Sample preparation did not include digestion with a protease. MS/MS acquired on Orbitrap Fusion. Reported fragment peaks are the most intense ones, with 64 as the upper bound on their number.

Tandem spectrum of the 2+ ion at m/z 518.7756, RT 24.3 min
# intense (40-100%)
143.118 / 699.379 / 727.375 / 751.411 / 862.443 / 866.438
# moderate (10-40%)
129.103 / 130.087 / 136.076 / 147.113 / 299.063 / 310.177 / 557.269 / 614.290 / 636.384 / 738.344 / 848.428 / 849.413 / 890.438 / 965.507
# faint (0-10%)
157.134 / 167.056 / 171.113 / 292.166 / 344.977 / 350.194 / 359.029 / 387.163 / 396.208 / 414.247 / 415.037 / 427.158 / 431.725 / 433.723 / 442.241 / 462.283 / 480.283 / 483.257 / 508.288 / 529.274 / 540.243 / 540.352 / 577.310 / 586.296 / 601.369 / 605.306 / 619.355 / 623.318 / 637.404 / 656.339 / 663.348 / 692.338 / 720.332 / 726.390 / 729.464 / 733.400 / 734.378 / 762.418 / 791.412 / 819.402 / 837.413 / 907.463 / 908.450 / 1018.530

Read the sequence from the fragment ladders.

The precursor at m/z 518.7756 with charge 2+ has a neutral mass of 1035.537 Da.

Stepping through the y ions from the C-terminus, beginning from water plus a proton (19.018):
y1 147.113: +128.095 = K
y2 310.177: +163.064 = Y
y4 480.283: +170.106 = a mass that would fit A + V, or G + L/I
y5 636.384: +156.101 = R
y6 751.411: +115.027 = D
y7 866.438: +115.027 = D
y8 965.507: +99.069 = V
From the final y ion to the whole peptide (MH+): 71.04 = A

b series, reading in from the N-terminus, initial value a proton (1.007):
b2 171.113: +170.106 = a mass that would fit A + V, or G + L/I
b(n) 557.269: +386.156 = unidentified residues
b(n) 614.290: +57.021 = G
b(n) 727.375: +113.085 = L/I
b(n) 890.438: +163.063 = Y
From the final b ion to the whole peptide (MH+ minus water): 128.10 = K

The sequence assigned to this spectrum is AVDDRGLYK, and its computed mass is 1035.535 Da. The mass differences alone cannot distinguish L from I.

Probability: 0.99
Peak labels: 129.103 = y1-H2O, 130.087 = y1-NH3, 136.076 = imm(Y), 143.118 = a2, 147.113 = y1, 171.113 = b2, 292.166 = y2-H2O, 310.177 = y2, 387.163 = DDR internal, 433.723 = y7++, 442.241 = DRGL internal, 480.283 = y4, 483.257 = y8++, 529.274 = a5, 540.243 = b5-NH3, 557.269 = b5, 586.296 = a6, 614.290 = b6, 619.355 = y5-NH3, 636.384 = y5, 699.379 = a7, 727.375 = b7, 733.400 = y6-H2O, 734.378 = y6-NH3, 751.411 = y6, 848.428 = y7-H2O, 849.413 = y7-NH3, 862.443 = a8, 866.438 = y7, 890.438 = b8, 965.507 = y8
Probable second peptide in the scan: SGYKINVQK, 2+, precursor 518.80. Ions: 601.369 = y5, 663.348 = b6, 729.464 = y6, 762.418 = b7